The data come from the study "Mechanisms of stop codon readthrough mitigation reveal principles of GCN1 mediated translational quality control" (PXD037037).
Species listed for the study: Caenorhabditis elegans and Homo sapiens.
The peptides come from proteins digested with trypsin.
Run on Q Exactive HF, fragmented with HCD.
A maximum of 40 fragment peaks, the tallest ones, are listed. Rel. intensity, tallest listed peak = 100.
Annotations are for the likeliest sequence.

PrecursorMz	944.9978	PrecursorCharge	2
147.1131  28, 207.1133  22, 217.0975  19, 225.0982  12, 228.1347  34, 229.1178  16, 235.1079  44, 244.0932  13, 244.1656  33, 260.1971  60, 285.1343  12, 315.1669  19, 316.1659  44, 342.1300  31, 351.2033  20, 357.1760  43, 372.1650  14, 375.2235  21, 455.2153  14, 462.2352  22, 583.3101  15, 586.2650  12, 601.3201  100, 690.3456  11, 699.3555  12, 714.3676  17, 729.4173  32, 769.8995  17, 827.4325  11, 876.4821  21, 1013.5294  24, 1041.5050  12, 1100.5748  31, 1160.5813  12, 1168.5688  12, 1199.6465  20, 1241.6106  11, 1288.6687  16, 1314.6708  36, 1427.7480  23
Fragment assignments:
ion	m/z
y1	147.11
a2	207.11
b2-H2O	217.10
internal SH	225.10
internal VQ	228.13
internal LD	229.12
b2	235.11
y2	260.20
internal HF	285.13
internal SVQ	315.17
b3-H2O	316.17
internal PED	342.13
internal QLD	357.18
internal SHF	372.17
y3	375.22
internal PEDL	455.22
b4	462.24
y5-H2O	583.31
y5	601.32
b6	690.35
y6	729.42
y13-NH3²⁺	769.90
y7	876.48
y9	1100.57
b10	1160.58
y10	1199.65
b11	1288.67
y11	1314.67
y12	1427.75
Likeliest peptide: FSVQLDVSHFKPEDLK (confidence 99%)
Modified residues: none
Monoisotopic mass: 1887.9731 Da
Mass error: +4.2 ppm
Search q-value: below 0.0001
Source protein: Heat shock protein Hsp-16.48/Hsp-16.49 (hsp-16.48, P02513)
Neutral mass: 1887.981 Da